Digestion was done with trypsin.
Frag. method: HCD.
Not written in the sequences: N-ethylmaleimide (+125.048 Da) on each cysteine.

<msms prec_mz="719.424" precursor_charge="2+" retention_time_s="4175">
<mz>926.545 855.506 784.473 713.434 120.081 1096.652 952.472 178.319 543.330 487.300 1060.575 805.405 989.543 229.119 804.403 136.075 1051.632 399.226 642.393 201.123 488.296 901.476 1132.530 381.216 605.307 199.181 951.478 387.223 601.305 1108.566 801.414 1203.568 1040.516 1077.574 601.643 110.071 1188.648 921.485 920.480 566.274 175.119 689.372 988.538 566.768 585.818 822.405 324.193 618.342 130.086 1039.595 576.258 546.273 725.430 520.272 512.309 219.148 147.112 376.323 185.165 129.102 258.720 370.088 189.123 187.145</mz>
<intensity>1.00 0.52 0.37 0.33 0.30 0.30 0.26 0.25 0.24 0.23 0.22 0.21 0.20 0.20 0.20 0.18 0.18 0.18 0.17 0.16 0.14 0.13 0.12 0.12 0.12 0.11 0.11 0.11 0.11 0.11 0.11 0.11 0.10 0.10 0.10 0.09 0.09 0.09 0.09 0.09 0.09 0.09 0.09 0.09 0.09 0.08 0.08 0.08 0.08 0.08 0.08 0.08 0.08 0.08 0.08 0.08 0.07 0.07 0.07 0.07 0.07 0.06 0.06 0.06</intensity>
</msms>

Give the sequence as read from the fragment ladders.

The precursor has m/z 719.424 and charge 2+, which gives a neutral mass of 1436.833 Da.

From a start of water plus a proton (19.018), the y ions read from the C-terminal end:
y? 387.223: +368.205 = a stretch that the mass alone does not identify
y? 543.330: +156.107 = R
y? 642.393: +99.063 = V
y? 713.434: +71.041 = A
y? 784.473: +71.039 = A
y? 855.506: +71.033 = A
y? 926.545: +71.039 = A
y? 1096.652: +170.107 = possibly A + V, or G + L/I
The last y ion falls 341.19 short of MH+, which corresponds to a stretch that the mass alone does not identify

The b series goes from the N-terminus, and its starting value is a proton (1.007):
b2 229.119: +228.112 = possibly D + L/I, or E + V, or M + P
b4 399.226: +170.107 = possibly A + V, or G + L/I
b5 512.309: +113.083 = L/I
b? 725.430: +213.121 = possibly G + R, or N + V
b? 1051.632: +326.202 = a stretch that the mass alone does not identify
The whole peptide (MH+ - H2O) lies 368.20 above the last b ion, matching a stretch that the mass alone does not identify

Joining the ladders at b 229.119 and y 1096.652: 113.08 = L/I
Joining the ladders at b 399.226 and y 1096.652: 57.03 = G

Putting the steps together: [228.112 Da]LGLAAAAVR[368.205 Da]. This is not a full sequence. I and L are not distinguished.

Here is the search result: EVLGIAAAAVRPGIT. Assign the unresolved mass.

228.112 Da is EV, whose residues add up to 228.111.
368.205 Da is PGIT, whose residues add up to 368.206.
The whole peptide comes to 1436.835 Da, against 1436.833 measured.

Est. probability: 99%
Matched peaks:
- 201.123: a2
- 229.119: b2
- 324.193: b3-H2O
- 381.216: b4-H2O
- 387.223: y4
- 399.226: b4
- 512.309: b5
- 543.330: y5
- 642.393: y6
- 713.434: y7
- 725.430: b8
- 784.473: y8
- 855.506: y9
- 926.545: y10
- 1051.632: b11
- 1096.652: y12